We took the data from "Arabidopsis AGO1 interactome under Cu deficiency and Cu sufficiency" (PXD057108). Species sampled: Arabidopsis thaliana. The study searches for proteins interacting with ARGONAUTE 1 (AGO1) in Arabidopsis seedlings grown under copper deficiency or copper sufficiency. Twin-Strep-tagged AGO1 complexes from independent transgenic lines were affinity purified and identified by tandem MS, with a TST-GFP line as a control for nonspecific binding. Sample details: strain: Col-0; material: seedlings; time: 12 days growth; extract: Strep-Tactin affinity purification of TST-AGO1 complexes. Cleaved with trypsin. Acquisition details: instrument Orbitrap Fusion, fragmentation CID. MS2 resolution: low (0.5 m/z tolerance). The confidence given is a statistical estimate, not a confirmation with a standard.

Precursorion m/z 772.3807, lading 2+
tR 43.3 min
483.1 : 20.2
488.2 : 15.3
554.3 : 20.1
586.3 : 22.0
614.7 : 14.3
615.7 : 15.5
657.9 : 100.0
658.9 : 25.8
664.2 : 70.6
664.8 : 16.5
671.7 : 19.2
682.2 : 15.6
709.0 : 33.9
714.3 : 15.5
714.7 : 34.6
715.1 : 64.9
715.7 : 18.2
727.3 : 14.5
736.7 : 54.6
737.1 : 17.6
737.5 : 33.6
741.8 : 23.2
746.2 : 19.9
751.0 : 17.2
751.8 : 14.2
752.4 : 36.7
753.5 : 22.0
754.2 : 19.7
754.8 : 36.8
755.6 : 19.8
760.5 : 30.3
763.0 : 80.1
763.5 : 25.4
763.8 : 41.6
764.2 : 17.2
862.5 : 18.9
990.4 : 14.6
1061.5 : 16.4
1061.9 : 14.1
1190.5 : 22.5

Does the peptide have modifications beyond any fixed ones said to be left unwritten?
No, there is none to report.

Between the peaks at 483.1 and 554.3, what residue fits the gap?
The gap is 71.2, which matches alanine (A), residue mass 71.0.

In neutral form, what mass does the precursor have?
It is 1542.747 Da, since (m/z − 1.00728) × 2 gives that value.

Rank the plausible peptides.
DTHEAQVQFALER
Reliability: firm, 99%

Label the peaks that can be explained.
b4 (483.1), y4 (488.2), b5 (554.3), y11^2 or b6-18 (664.2), b6 (682.2), y12^2 (715.1), y7 (862.5), y8 (990.4), y9 (1061.5), y10 (1190.5)

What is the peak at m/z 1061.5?
The peak at m/z 1061.5 comes from y9, that is, the last 9 residues (AQVQFALER), charge 1+.

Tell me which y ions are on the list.
y4, y7, y8, y9, y10 and y12.